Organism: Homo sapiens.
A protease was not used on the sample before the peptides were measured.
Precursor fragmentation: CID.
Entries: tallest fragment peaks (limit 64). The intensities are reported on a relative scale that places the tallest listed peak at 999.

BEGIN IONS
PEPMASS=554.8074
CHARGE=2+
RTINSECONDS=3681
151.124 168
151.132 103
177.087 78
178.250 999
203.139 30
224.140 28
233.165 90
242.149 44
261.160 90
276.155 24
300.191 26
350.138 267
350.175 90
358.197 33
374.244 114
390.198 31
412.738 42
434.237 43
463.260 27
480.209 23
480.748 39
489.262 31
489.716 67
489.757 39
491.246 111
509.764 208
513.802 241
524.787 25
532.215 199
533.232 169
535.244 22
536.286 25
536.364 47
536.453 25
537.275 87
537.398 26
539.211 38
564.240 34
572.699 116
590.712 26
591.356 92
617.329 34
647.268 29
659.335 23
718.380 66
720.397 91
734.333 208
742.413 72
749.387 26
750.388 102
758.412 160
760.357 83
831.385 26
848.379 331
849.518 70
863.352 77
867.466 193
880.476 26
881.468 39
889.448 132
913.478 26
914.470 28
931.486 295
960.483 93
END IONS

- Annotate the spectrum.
  203.14 y2, 350.18 y3, 463.26 y4, 591.36 y5, 720.40 y6, 867.47 y7, 434.24 y7(2+), 242.15 b2, 489.26 b8(2+), 224.14 b2-H2O, 742.41 b6-NH3, 889.45 b7-NH3, 960.48 b8-NH3, 480.75 b8-NH3(2+)

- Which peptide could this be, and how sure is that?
  QLFEKIM[+15.9949]AL
Confidence: near certain, 99%

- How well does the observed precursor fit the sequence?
  Referenced to the computed m/z of 554.8072, the error is +0.4 ppm.

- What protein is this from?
  RNA helicase aquarius (AQR, O60306), residues 861 to 869.

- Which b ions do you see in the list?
  b2 and b8.